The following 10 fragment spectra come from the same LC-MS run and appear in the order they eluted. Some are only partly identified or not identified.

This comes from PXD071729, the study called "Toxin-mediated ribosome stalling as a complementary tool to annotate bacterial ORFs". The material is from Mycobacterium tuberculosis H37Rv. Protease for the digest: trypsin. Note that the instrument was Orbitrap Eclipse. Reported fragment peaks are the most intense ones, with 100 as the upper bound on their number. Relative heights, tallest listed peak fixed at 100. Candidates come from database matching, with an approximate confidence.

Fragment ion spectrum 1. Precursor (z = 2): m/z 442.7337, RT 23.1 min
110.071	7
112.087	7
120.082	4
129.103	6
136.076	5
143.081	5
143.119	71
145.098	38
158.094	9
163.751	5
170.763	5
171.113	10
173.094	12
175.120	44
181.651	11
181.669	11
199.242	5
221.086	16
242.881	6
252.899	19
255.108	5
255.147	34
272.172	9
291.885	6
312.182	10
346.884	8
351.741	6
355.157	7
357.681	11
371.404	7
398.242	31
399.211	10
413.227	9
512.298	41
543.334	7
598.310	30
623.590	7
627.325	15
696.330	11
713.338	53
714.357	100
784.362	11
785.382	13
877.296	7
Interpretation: AVSDLSHR
Confidence: 99%
Formula: C36H61N13O13 | Backbone bonds with an ion: 6 of 7 | Organism: Mycobacterium tuberculosis
Explained peaks: imm(H) at 110.071, imm(R-17) at 112.087, a2 at 143.119, y1-17 at 158.094, b2 at 171.113, y1 at 175.120, y2 at 312.182, b4-18 at 355.157, y6^2+ at 357.681, y3 at 399.211, y4 at 512.298, y5 at 627.325, y6 at 714.357

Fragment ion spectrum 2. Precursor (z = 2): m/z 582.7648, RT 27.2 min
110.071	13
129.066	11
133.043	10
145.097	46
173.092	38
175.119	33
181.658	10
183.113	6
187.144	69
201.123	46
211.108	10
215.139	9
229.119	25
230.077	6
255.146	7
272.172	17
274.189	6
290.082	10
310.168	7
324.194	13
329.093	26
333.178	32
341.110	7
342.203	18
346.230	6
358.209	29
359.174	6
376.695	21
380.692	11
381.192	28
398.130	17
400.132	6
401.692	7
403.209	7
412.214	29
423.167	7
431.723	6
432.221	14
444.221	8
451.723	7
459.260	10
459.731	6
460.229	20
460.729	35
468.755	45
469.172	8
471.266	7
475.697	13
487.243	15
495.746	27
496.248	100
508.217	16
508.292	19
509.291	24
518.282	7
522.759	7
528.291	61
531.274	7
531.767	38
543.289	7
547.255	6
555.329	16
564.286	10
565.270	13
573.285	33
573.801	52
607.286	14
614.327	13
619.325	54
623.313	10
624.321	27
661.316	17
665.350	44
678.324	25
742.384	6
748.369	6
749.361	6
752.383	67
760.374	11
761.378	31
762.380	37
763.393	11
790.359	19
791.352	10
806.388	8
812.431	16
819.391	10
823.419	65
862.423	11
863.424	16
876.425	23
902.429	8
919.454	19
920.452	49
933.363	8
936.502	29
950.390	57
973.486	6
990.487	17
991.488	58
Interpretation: TLC[Carbamidomethyl]ESDTPNK
Confidence: 90%
Formula: C46H77N13O20S | Backbone bonds with an ion: 5 of 9 | Organism: Mycobacterium tuberculosis
Explained peaks: imm(C(cam)) at 133.043, a2 at 187.144, b2 at 215.139, y3 at 358.209, y4 at 459.260, y8^2+ at 475.697, y6 at 661.316, y7 at 790.359, y8-17 at 933.363, y8 at 950.390
Probable co-eluting peptide: EVLASHGAQPR, charge 2, m/z 582.81; its peaks: y1 at 175.119, b2 at 229.119, y2 at 272.172, b3 at 342.203, y4 at 471.266, y5 at 528.291, y6 at 665.350, y7 at 752.383, y8 at 823.419, y9 at 936.502

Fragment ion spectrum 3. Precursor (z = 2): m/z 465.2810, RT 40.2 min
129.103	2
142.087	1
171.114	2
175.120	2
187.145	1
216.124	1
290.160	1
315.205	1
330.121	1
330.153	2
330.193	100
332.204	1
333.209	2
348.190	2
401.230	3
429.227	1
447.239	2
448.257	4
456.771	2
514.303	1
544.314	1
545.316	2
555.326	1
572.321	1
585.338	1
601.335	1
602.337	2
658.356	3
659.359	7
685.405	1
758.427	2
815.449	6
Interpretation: RGVEIISR
Confidence: 90%
Formula: C39H72N14O12 | Backbone bonds with an ion: 2 of 7 | Organism: Mycobacterium tuberculosis
Explained peaks: y1 at 175.120, precursor-17^2+ at 456.771, b5 at 555.326

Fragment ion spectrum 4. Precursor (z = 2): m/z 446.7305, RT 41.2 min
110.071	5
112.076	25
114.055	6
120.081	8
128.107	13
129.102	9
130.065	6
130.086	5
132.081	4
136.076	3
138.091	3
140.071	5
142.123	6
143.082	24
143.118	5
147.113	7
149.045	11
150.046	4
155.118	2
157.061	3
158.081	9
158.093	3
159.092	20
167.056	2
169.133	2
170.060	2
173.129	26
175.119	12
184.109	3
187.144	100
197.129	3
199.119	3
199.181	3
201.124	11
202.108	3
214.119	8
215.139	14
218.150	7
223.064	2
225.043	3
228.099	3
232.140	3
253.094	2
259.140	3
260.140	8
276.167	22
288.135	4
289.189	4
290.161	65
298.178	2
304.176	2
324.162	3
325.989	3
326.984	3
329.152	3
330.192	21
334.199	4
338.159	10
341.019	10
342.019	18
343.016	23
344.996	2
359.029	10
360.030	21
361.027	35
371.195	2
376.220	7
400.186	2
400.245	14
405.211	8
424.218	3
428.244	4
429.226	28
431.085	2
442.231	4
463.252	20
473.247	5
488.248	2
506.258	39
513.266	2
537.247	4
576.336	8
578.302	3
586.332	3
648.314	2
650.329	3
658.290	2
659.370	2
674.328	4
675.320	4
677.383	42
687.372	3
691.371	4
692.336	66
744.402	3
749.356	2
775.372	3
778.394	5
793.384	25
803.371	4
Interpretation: VTWTETR
Confidence: 99%
Formula: C39H61N11O13 | Backbone bonds with an ion: 6 of 6 | Organism: Mycobacterium tuberculosis
Explained peaks: y1-17 at 158.093, imm(W) at 159.092, a2 at 173.129, y1 at 175.119, b2 at 201.124, y2-17 at 259.140, y2 at 276.167, y5-17^2+ at 338.159, y3 at 405.211, b4 at 488.248, y4 at 506.258, y5-18 at 674.328, y5 at 692.336, y6-18 at 775.372, y6 at 793.384
Probable co-eluting peptide: TITISSAAK, charge 2, m/z 446.26; its peaks: y1 at 147.113, b2 at 215.139, y2 at 218.150, y3 at 289.189, y4 at 376.220, y5 at 463.252, y6 at 576.336, y7 at 677.383

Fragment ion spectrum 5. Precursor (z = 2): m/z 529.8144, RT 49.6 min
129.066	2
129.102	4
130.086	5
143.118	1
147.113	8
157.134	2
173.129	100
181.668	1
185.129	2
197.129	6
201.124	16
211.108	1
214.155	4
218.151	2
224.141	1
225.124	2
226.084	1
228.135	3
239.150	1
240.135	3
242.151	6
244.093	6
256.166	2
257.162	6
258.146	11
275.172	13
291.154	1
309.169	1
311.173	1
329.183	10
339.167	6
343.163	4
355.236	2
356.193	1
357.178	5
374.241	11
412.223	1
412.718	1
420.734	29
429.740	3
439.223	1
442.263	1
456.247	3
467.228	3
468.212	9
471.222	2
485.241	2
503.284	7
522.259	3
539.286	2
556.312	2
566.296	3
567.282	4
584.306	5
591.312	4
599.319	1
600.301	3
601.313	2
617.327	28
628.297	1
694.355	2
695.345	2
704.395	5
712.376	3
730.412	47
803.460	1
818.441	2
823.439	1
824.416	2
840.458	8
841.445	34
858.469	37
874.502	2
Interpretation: LAAVLGTGQTK
Confidence: 75%
Other possibilities: LAAVLGTGTQK [15%]
Explained peaks for the leading candidate: y1-18 at 129.102, y1-17 at 130.086, y1 at 147.113, a2 at 157.134, b2 at 185.129, b3 at 256.166, b4 at 355.236, y6 at 591.312, y7 at 704.395, y8 at 803.460, y9 at 874.502
Probable co-eluting peptide: SLQLNEVQK, charge 2, m/z 529.80; its peaks: b2 at 201.124, y2 at 275.172, b3 at 329.183, y3 at 374.241, y4 at 503.284, b5 at 556.312, y5 at 617.327, y6 at 730.412, y7 at 858.469

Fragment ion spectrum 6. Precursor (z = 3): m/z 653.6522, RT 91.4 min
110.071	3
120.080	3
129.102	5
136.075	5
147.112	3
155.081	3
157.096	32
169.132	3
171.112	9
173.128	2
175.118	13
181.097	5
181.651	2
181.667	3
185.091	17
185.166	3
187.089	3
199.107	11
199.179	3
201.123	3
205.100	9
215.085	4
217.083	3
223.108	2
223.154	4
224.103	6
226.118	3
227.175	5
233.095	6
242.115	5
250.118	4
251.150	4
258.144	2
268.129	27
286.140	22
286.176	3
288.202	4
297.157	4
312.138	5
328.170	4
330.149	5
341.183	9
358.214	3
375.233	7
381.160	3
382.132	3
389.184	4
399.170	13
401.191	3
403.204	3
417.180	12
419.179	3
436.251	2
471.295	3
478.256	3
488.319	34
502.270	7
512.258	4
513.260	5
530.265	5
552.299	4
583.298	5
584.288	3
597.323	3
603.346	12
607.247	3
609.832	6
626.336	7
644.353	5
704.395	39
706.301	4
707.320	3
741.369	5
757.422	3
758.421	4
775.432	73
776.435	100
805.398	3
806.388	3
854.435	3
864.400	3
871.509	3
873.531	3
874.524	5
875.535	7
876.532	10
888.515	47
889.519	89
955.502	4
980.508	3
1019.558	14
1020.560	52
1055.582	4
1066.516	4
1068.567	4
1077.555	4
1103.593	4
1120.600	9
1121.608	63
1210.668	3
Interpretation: TPTAC[Carbamidomethyl]AM[Oxidation]AALTLDHLSGGR
Confidence: 90%
Formula: C80H135N25O28S2 | Backbone bonds with an ion: 9 of 18 | Organism: Mycobacterium tuberculosis
Explained peaks: imm(H) at 110.071, a2 at 171.112, y1 at 175.118, b2-18 at 181.097, b2 at 199.107, y9^2+ at 478.256, y12-17^2+ at 597.323, y6 at 626.336, y7 at 741.369, y8 at 854.435, b17^2+ at 864.400, y9 at 955.502, y10 at 1068.567, y11-18 at 1121.608, y12 at 1210.668
Probable co-eluting peptide: SPTMLATDLSLR, charge 2, m/z 652.85; its peaks: b2 at 185.091, b3 at 286.140, y2 at 288.202, y3 at 375.233, b4 at 417.180, y4 at 488.319, b5 at 530.265, y5 at 603.346, y6 at 704.395, y7 at 775.432, y8 at 888.515, y9 at 1019.558, y10 at 1120.600

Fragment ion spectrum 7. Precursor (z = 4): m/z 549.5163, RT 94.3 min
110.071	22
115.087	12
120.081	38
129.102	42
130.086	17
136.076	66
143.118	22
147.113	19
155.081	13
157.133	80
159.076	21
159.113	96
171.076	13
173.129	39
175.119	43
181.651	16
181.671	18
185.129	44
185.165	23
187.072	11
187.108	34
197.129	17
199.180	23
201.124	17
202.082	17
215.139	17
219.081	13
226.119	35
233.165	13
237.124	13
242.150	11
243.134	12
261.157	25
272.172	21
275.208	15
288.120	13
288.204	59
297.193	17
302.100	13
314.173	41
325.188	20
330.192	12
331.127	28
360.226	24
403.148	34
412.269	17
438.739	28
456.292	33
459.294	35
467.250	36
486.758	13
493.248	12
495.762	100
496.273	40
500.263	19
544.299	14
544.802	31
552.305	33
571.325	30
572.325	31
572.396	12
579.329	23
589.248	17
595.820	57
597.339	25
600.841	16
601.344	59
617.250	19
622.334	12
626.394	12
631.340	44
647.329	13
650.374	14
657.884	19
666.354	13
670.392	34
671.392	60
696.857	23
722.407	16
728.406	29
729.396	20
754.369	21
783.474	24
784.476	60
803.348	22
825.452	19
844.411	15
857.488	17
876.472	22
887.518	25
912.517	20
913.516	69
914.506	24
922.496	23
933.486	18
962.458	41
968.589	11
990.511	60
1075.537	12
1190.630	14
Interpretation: SVTGEDVDMASLGGPETHHKK
Confidence: 99%
Formula: C91H147N27O34S | Backbone bonds with an ion: 14 of 20 | Organism: Mycobacterium tuberculosis
Explained peaks: imm(H) at 110.071, y1-18 at 129.102, y1-17 at 130.086, y1 at 147.113, a2 at 159.113, b2 at 187.108, y2 at 275.208, internal TGE at 288.120, internal GED at 302.100, internal LGGP at 325.188, internal TGED at 403.148, y3 at 412.269, y7^2+ at 438.739, y8^2+ at 467.250, y9-18^2+ at 486.758, y9^2+ at 495.762, y10^2+ at 552.305, b6 at 589.248, y11^2+ at 595.820, y12-18^2+ at 622.334, y12^2+ at 631.340, y5 at 650.374, y13^2+ at 696.857, y14^2+ at 754.369, b8 at 803.348, y7 at 876.472, y8 at 933.486, y9 at 990.511, y11 at 1190.630
Probable co-eluting peptide: ALEIVDALPR, charge 2, m/z 548.82; its peaks: y1 at 175.119, b2 at 185.129, y2 at 272.172, b3 at 314.173, y4 at 456.292, y5 at 571.325, y6 at 670.392, y7 at 783.474, y8 at 912.517

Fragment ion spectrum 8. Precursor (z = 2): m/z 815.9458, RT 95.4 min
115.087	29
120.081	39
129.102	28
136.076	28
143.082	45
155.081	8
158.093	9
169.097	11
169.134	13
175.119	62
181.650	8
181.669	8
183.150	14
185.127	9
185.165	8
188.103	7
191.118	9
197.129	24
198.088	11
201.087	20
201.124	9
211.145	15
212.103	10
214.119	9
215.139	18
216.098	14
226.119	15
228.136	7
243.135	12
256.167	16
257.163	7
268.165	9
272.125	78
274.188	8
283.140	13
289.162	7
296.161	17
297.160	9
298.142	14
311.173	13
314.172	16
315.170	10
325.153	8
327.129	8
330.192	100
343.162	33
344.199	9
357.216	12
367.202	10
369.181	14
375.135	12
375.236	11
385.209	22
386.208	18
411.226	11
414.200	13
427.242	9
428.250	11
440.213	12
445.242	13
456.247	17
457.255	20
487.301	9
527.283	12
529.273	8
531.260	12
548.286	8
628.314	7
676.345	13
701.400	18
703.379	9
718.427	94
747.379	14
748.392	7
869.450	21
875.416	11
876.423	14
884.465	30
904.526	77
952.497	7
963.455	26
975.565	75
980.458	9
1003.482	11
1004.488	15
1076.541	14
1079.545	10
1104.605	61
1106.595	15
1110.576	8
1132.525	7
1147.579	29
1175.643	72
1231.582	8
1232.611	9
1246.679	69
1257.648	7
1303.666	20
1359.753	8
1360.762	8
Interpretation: AAEIAAEASVPVFTVR
Confidence: 99%
Formula: C73H119N19O23 | Backbone bonds with an ion: 11 of 15 | Organism: Mycobacterium tuberculosis
Explained peaks: a2 at 115.087, imm(F) at 120.081, b2 at 143.082, y1-17 at 158.093, internal VP-28 at 169.134, y1 at 175.119, internal IA at 185.127, internal VP at 197.129, internal AE at 201.087, internal TV at 201.124, internal EI-28 at 215.139, internal EI at 243.135, internal IAA at 256.167, y2-17 at 257.163, b3 at 272.125, y2 at 274.188, internal AEI-18 at 296.161, internal AEI at 314.172, internal AAEA at 343.162, internal PVF at 344.199, a4 at 357.216, b4-18 at 367.202, y3 at 375.236, b4 at 385.209, a5 at 428.250, internal PVFT at 445.242, b5 at 456.247, b6 at 527.283, y6-17 at 701.400, y6 at 718.427, y8 at 904.526, y9 at 975.565, y10 at 1104.605, y11 at 1175.643, y12 at 1246.679

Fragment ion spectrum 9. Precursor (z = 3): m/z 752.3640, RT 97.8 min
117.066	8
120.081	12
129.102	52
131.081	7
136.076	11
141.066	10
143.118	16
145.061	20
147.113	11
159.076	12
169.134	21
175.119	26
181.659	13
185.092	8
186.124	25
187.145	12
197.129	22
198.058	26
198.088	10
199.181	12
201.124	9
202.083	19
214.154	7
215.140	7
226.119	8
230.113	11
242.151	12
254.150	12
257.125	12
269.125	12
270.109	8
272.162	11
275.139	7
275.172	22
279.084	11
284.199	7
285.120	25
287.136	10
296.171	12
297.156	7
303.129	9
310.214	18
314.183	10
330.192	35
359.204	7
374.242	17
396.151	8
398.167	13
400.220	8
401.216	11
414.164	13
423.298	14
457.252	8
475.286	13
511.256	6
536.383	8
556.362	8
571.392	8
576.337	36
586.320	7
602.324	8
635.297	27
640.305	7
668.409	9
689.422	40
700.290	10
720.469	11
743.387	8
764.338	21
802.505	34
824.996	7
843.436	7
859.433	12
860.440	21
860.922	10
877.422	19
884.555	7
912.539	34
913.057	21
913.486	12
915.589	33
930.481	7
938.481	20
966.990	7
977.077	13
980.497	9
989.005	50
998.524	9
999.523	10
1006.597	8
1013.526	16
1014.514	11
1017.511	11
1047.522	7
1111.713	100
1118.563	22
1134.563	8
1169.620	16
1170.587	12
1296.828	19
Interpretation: MM[Oxidation]TGVGRPQFSAVLEC[Carbamidomethyl]ASAAR
Confidence: 55%
Other possibilities: M[Oxidation]MTGVGRPQFSAVLEC[Carbamidomethyl]ASAAR [45%]
Organism: Mycobacterium tuberculosis
Explained peaks for the leading candidate: imm(F) at 120.081, y1 at 175.119, b2 at 279.084, y5-18 at 457.252, y6 at 635.297, b12^2+ at 640.305, y7 at 764.338, y16^2+ at 860.440, y8 at 877.422, y18^2+ at 938.481, y19-17^2+ at 980.497, y19^2+ at 989.005, y10 at 1047.522, y11 at 1134.563
Probable co-eluting peptide: SGGTEGTQLQGKPVILLTTVGAK, charge 3, m/z 752.42; its peaks: b2 at 145.061, y1 at 147.113, b3 at 202.083, y3 at 275.172, b4 at 303.129, y4 at 374.242, y5 at 475.286, y6 at 576.337, y7 at 689.422, y8 at 802.505, y9 at 915.589, y11 at 1111.713, y13 at 1296.828

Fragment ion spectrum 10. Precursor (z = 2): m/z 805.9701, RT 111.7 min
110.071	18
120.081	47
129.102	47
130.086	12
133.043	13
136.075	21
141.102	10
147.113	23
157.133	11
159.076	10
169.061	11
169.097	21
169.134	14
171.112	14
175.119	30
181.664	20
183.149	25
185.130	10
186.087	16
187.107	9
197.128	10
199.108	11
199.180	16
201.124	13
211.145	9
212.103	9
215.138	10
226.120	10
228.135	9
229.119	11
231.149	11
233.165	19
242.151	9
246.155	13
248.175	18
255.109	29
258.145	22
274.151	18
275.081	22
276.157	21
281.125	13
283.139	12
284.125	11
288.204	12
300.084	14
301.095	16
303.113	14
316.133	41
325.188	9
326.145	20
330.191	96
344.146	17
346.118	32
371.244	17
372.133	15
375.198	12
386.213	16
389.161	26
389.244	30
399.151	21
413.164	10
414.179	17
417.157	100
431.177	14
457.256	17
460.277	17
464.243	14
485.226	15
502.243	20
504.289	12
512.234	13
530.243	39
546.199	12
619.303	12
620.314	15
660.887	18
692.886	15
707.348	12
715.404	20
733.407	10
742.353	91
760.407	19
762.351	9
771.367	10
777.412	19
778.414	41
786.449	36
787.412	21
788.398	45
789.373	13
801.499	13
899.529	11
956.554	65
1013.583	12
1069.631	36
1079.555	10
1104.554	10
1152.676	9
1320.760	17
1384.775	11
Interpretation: IIPAM[Oxidation]LGLANLIEAR
Confidence: 90%
Formula: C72H127N19O20S | Backbone bonds with an ion: 9 of 14 | Organism: Mycobacterium tuberculosis
Explained peaks: y1 at 175.119, a2 at 199.180, y2 at 246.155, y3 at 375.198, y13-64^2+ at 660.887, y13^2+ at 692.886, y6 at 715.404, y7 at 786.449, y8 at 899.529, y9 at 956.554, y10 at 1069.631, y11-64 at 1152.676, y13-64 at 1320.760, y13 at 1384.775